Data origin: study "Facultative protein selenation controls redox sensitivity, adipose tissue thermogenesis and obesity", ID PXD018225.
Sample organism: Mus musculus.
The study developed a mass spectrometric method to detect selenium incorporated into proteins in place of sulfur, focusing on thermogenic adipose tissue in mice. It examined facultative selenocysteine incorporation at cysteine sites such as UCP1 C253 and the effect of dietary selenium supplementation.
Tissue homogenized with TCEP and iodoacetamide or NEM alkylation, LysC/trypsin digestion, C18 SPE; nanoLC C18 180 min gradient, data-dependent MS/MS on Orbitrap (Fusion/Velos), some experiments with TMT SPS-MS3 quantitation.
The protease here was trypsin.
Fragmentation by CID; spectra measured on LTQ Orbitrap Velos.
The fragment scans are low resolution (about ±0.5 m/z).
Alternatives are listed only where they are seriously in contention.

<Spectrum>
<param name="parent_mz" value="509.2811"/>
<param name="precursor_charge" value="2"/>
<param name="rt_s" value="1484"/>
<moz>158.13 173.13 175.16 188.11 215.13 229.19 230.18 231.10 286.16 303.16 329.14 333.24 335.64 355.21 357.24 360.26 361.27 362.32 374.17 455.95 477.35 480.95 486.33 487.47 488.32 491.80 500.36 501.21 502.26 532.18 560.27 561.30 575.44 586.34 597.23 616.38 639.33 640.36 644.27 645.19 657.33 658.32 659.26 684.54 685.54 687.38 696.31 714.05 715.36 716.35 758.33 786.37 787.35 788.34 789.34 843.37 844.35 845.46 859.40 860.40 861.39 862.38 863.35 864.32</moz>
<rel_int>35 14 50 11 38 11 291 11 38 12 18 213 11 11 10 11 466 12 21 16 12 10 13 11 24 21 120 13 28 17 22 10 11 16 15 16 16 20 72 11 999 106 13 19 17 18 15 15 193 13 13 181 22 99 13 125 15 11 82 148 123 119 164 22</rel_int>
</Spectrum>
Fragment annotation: 175.16 [y(1)] | 374.17 [y(4)] | 560.27 [y(5)] | 657.33 [y(6)] | 361.27 [b(1)] | 644.27 [b(3)] | 715.36 [b(4)] | 786.37 [b(5)] | 843.37 [b(6)] | 158.13 [y(1)-NH3] | 215.13 [y(2)-NH3] | 286.16 [y(3)-NH3] | 640.36 [y(6)-NH3] | 333.24 [a(1)] | 500.36 [precursor-H2O²⁺] | 362.32 [b(1) iso1] | 561.30 [y(5) iso1] | 645.19 [b(3) iso1] | 658.32 [y(6) iso1] | 716.35 [b(4) iso1] | 787.35 [b(5) iso1] | 844.35 [b(6) iso1]
Call: [TMT6plex]-MPWAAGR
Assignment confidence: 99%
PTMs: a TMT 6/10/11-plex tag on the N-terminus
Elemental formula: C43[13C]4H73N12[15N]O10S
Precursor error: +4.7 ppm
Intensity explained: 64%
Bonds covered: 6 of 6
Taxon: Mus musculus
Observed mass: 1016.548 Da
Stretches of unproven order: none